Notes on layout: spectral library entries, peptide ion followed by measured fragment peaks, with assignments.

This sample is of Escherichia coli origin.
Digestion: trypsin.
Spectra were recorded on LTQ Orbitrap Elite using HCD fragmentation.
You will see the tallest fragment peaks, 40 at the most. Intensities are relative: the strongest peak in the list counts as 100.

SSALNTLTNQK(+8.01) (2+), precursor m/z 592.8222
<129.066, 6>; <146.691, 5>; <147.077, 20> "a2"; <157.061, 31> "b2-H2O"; <157.134, 15> "internal AL-CO";
<175.071, 27> "b2"; <175.157, 5>; <178.054, 5>; <183.076, 6>; <185.128, 10> "internal AL";
<216.099, 9> "internal NT"; <228.098, 100> "b3-H2O"; <246.109, 54> "b3"; <266.159, 8> "y2-NH3"; <283.186, 9> "y2";
<329.186, 5> "internal LNT"; <331.201, 5> "a4"; <359.195, 15> "b4"; <380.203, 8> "y3-NH3"; <397.229, 24> "y3";
<445.118, 26>; <497.274, 8> "y9-NH3++"; <498.279, 31> "y4"; <533.925, 5>; <548.991, 8>;
<611.360, 27> "y5"; <641.923, 5>; <712.407, 36> "y6"; <713.423, 11>; <792.006, 5>;
<808.449, 14> "y7-H2O"; <809.432, 22> "y7-NH3"; <826.452, 97> "y7"; <827.604, 7>; <850.490, 6>;
<922.539, 9>; <939.533, 36> "y8"; <940.557, 10>; <1010.589, 17> "y9"; <1022.767, 9>
Conf.: 0.99

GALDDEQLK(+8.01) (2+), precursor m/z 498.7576
<101.071, 34> "a2"; <127.087, 4>; <129.066, 25> "b2"; <137.116, 5> "y1-H2O"; <155.081, 3>;
<155.127, 10> "y1"; <157.134, 12>; <185.129, 5>; <197.129, 4>; <201.123, 7>;
<229.118, 13>; <242.150, 10> "b3"; <245.077, 3>; <258.108, 5>; <268.211, 11> "y2";
<344.143, 5> "internal LDD"; <357.173, 3> "b4"; <360.105, 11> "internal DDE"; <373.135, 7> "internal DEQ"; <377.127, 4>;
<378.253, 3> "y3-H2O"; <379.243, 6> "y3-NH3"; <396.268, 8> "y3"; <434.726, 8> "y7++"; <470.143, 3>;
<488.163, 19> "internal DDEQ"; <494.269, 5>; <524.290, 3>; <525.311, 15> "y4"; <601.225, 8>;
<623.287, 3>; <639.311, 3>; <640.314, 37>; <640.420, 5>; <737.319, 6>;
<754.327, 8>; <755.326, 100>; <755.464, 23>; <868.393, 37>; <868.565, 12>
Conf.: 0.99

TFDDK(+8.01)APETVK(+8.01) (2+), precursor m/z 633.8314
<120.081, 6> "immonium F"; <137.104, 10>; <137.117, 21> "y1-H2O"; <155.127, 25> "y1"; <221.129, 100> "a2";
<227.104, 3> "internal PE"; <249.124, 21> "b2"; <252.145, 6> "internal DK(+8.01)"; <254.196, 11> "y2"; <263.104, 4> "internal FD";
<310.140, 3> "internal PET-H2O"; <328.150, 3> "internal PET"; <355.244, 9> "y3"; <364.151, 8> "b3"; <367.171, 3> "internal DDK(+8.01)";
<378.127, 3> "internal FDD"; <438.210, 5> "internal DDK(+8.01)A"; <452.256, 8> "y8++"; <479.178, 8> "b4"; <509.774, 18> "y9++";
<563.316, 3>; <580.318, 3>; <581.339, 36> "y5"; <582.326, 7>; <582.789, 3>;
<583.308, 18> "y10++"; <611.797, 3>; <615.267, 4>; <624.804, 7>; <652.354, 21>;
<668.292, 4>; <686.298, 12>; <788.446, 10>; <903.457, 12>; <995.379, 3>;
<1000.454, 4>; <1013.392, 5>; <1017.461, 3>; <1018.461, 29>; <1018.682, 11>
Conf.: 0.99

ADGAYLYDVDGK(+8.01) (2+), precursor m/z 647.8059
<136.076, 27> "immonium Y"; <141.067, 12>; <159.077, 17> "a2"; <187.071, 39> "b2"; <191.040, 6>;
<207.113, 7>; <212.149, 17> "y2"; <244.093, 100> "b3"; <249.161, 9> "internal YL-CO"; <269.125, 24>;
<277.157, 13> "internal YL"; <287.136, 24> "a4"; <292.129, 21> "internal GAY"; <297.121, 11> "b4-H2O"; <315.130, 30> "b4";
<327.175, 28> "y3"; <392.187, 7> "internal LYD"; <407.159, 10> "internal DGAY"; <426.245, 22> "y4"; <433.175, 7>;
<444.758, 10>; <445.122, 16>; <445.262, 10>; <450.202, 11>; <493.195, 9> "internal YDVD";
<541.271, 28> "y5"; <546.861, 6>; <555.250, 7> "internal YLYD"; <638.139, 5>; <704.333, 71> "y6";
<705.355, 5>; <816.428, 6>; <817.416, 57> "y7"; <818.443, 14>; <979.485, 8>;
<980.483, 72> "y8"; <1051.534, 6>; <1108.541, 22> "y10"; <1223.599, 9>; <1302.902, 5>
Conf.: 0.99

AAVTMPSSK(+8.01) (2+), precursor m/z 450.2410
<101.071, 4>; <115.087, 27> "a2"; <120.081, 58>; <137.117, 4> "y1-H2O"; <143.082, 35> "b2";
<143.118, 9> "internal AV-CO"; <155.127, 4> "y1"; <171.113, 4> "internal AV"; <173.129, 6> "internal VT-CO"; <197.128, 7>;
<201.124, 9> "internal VT"; <212.149, 8>; <233.165, 56>; <242.159, 9>; <261.160, 20>;
<320.187, 8>; <329.192, 6> "y3"; <370.201, 5> "y7-H2O++"; <376.729, 9>; <405.719, 4> "y8-H2O++";
<408.235, 6> "y4-H2O"; <425.241, 5>; <426.244, 87> "y4"; <445.061, 4>; <445.237, 5>;
<503.259, 9>; <539.282, 4>; <540.298, 27>; <557.285, 31> "y5"; <621.360, 4>;
<622.349, 4>; <638.366, 6>; <639.367, 100>; <657.330, 5>; <658.333, 69>;
<688.383, 8>; <739.392, 4> "y7-H2O"; <752.451, 24>; <757.401, 35> "y7"; <828.434, 5> "y8"
Conf.: 0.99